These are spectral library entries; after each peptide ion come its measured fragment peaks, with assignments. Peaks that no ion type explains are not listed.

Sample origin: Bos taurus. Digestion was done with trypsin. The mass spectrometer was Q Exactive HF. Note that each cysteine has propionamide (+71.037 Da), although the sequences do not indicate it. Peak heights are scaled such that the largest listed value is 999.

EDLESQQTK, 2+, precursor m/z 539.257
BEGIN PEAKS
peak 84.045 194 Imm-E-H2O
peak 84.081 103 Imm-K-NH3
peak 86.097 999 Imm-L/I
peak 102.055 275 a1
peak 129.102 178 y1-H2O
peak 147.112 139 y1
peak 227.066 156 b2-H2O
peak 243.136 100 LE internal
peak 245.077 270 b2
peak 248.161 105 y2
peak 340.150 111 b3-H2O
peak 591.308 626 y5
peak 702.338 172 y6-H2O
peak 720.350 362 y6
peak 833.435 138 y7
END PEAKS
Chance of being right: 0.99

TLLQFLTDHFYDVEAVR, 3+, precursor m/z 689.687
BEGIN PEAKS
peak 175.119 126 y1
peak 187.144 999 a2
peak 197.130 98 b2-H2O
peak 215.140 508 b2
peak 242.149 265 LQ internal
peak 345.224 118 y3
peak 389.219 115 LQF internal
peak 568.277 144 y9^2+
peak 573.332 135 y5
peak 732.871 87 y12^2+
peak 806.391 328 y13^2+
peak 851.416 306 y7
peak 861.909 321 b14^2+
peak 926.962 305 y15^2+
peak 998.495 195 y8
peak 1135.559 150 y9
END PEAKS
Chance of being right: 0.99